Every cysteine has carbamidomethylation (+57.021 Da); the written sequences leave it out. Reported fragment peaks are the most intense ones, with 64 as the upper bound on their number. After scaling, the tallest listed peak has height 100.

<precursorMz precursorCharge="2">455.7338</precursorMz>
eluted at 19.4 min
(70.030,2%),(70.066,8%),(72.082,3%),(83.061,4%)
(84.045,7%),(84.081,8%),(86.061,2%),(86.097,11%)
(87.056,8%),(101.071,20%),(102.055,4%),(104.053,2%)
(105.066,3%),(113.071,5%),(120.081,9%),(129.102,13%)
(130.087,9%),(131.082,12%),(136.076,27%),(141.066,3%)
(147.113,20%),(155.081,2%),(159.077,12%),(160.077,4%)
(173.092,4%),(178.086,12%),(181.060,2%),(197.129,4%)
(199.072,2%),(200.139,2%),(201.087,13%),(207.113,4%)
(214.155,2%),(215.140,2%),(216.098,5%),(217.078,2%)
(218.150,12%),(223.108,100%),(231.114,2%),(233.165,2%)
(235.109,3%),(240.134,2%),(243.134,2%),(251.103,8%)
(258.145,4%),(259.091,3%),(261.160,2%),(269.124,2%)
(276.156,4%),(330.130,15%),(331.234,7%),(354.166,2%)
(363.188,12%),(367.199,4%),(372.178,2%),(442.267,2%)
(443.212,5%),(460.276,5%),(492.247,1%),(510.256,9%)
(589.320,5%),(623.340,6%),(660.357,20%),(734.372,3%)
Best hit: FSSEELAK - 99%
Mods: none; Molecular formula: C40H63N9O15; Explained intensity: 25%; Cleavages seen: 6 of 7; Protein match: LDL receptor related protein associated protein 1 (LRPAP1, A0ABI7ZB08); Position in protein: 319-326; Protein's organism: Felis catus; Neutral mass: 909.453 Da; Order not fixed by the main ion series: F1-S2
Explained peaks: 147.113 [y1], 129.102 [y1-H2O], 218.150 [y2], 86.097 [L/I immonium], 120.081 [F immonium], 130.087 [y1-NH3], 84.081 [K-NH3 immonium], 84.045 [E-H2O immonium], 331.234 [y3], 460.276 [y4], 589.320 [y5], 207.113 [a2], 102.055 [E immonium], 235.109 [b2], 200.139 [y2-H2O], 442.267 [y4-H2O]

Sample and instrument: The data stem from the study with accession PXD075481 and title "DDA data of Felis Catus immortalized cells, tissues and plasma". The material is from Felis catus. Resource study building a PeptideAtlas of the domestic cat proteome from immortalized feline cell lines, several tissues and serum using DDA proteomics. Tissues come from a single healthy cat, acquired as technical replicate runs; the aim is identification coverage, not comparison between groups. Experimental condition: material: brain tissue; health: healthy. The digest was prepared with trypsin. Acquisition: HCD on Q Exactive HF.